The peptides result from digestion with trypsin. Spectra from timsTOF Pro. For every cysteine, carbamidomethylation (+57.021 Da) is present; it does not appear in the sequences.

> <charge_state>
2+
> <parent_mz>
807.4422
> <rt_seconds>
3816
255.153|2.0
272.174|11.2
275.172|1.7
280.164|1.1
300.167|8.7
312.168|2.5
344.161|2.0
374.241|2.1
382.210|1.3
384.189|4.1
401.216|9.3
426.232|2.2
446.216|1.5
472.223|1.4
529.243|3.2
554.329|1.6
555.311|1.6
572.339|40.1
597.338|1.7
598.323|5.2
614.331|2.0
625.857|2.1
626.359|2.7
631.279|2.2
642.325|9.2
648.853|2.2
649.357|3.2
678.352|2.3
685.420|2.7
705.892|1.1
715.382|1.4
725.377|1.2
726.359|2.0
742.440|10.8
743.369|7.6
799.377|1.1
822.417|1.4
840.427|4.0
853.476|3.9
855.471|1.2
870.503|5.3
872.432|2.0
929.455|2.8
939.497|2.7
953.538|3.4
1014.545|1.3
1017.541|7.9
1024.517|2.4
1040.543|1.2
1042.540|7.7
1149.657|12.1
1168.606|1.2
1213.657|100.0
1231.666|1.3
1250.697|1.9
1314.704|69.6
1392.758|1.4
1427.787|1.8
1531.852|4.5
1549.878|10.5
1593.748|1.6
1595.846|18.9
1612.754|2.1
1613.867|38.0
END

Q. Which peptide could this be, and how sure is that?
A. WITPVM[+15.9949]QGIPTVQK
Match probability: 99%

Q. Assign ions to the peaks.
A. 1213.66 y11+; 1314.70 y12+; 572.34 y5+; 1613.87 prec+; 1149.66 y11-CH4SO+; 272.17 a2+; 742.44 y7+; 401.22 b3+; 642.33 internal PVM[+15.9949]QGI; 300.17 b2+; 1017.54 y9+; 1042.54 b9+; 870.50 y8+; 598.32 y11-H2O++; 853.48 y8-NH3+; 953.54 y9-CH4SO+; 529.24 internal PVM[+15.9949]QG; 649.36 y12-H2O++ 13C; 929.46 b8+; 685.42 y6+; 1024.52 b9-H2O+; 426.23 internal PTVQ; 648.85 y12-H2O++; 374.24 y3+; 872.43 b7+; 344.16 internal PVM[+15.9949]; 726.36 b6-H2O+; 1427.79 y13+; 597.34 b5+; 275.17 y2+; 555.31 y5-NH3+; 554.33 y5-H2O+; 472.22 internal PVM[+15.9949]Q; 1014.55 a9+; 705.89 y13-NH3++

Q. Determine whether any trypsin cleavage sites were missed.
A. None present.

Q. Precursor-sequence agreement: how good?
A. Expected m/z 807.4396; deviation +3.2 ppm.

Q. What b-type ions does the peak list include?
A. b2, b3, b5, b7, b8 and b9.